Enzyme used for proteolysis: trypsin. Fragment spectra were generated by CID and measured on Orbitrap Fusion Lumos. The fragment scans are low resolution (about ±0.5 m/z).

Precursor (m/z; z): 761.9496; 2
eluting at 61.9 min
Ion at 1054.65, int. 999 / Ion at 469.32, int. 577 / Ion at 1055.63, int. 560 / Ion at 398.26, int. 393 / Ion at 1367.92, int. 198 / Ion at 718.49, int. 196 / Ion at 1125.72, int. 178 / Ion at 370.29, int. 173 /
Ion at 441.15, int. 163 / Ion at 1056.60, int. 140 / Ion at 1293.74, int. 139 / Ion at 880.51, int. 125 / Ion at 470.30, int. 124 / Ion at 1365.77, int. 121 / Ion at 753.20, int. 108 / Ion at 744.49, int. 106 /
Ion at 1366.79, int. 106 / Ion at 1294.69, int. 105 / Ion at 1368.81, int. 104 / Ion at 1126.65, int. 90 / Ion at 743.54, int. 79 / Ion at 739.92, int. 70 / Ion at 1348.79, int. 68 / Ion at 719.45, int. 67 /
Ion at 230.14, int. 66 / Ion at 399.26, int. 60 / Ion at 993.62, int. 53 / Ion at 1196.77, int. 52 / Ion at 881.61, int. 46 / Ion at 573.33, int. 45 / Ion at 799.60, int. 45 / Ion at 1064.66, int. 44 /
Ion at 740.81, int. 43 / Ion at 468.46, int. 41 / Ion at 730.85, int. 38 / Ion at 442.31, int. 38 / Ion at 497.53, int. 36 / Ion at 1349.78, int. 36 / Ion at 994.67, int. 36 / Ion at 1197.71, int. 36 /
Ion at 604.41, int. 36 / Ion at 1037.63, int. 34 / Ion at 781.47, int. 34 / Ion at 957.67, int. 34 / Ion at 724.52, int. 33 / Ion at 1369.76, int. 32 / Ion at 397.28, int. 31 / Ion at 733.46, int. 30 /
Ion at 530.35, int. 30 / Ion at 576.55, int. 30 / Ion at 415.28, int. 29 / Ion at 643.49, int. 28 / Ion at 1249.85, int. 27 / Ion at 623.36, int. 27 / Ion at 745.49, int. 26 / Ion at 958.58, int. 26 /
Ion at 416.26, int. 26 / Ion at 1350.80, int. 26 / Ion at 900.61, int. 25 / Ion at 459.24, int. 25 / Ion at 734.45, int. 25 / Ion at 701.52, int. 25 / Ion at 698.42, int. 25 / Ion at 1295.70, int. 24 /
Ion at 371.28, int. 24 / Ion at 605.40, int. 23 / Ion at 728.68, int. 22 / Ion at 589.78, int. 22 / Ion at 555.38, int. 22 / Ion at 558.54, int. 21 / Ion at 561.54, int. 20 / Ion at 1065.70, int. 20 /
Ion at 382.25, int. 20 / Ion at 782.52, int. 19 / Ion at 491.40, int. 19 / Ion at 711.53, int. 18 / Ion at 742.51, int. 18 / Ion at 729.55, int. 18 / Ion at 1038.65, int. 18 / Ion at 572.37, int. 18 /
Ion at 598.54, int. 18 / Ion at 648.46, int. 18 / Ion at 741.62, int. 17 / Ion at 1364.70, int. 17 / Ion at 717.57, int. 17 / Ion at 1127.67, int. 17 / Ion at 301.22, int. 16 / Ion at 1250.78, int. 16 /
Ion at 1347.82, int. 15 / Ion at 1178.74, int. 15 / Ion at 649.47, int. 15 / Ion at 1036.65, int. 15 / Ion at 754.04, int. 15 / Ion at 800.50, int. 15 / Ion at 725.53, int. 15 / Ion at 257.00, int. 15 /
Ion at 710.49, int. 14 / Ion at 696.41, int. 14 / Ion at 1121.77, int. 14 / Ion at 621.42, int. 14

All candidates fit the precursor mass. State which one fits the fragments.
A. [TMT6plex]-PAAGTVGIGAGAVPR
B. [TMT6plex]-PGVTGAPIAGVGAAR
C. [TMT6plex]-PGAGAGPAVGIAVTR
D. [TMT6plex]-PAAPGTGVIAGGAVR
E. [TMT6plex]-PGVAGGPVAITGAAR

Answer: D

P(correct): 99%
What each peak is: a2 (370.29), b2 (398.26), b2 M+1 (399.26), y5 (459.24), b3 (469.32), b3 M+1 (470.30), y6 (530.35), b5 (623.36), y7 (643.49), b6 (724.52), precursor-H2O++ (753.20), b7 (781.47), y9 (799.60), y9 M+1 (800.50), b8 (880.51), b8 M+1 (881.61), y10 (900.61), y11 (957.67), y11 M+1 (958.58), b9 (993.62), b9 M+1 (994.67), y12-NH3 (1037.63), y12-NH3 M+1 (1038.65), y12 (1054.65), y12 M+1 (1055.63), b10 (1064.66), b10 M+1 (1065.70), y13 (1125.72), y13 M+1 (1126.65), y14 (1196.77), y14 M+1 (1197.71), b13 (1249.85), b13 M+1 (1250.78), b14 (1348.79), b14 M+1 (1349.78)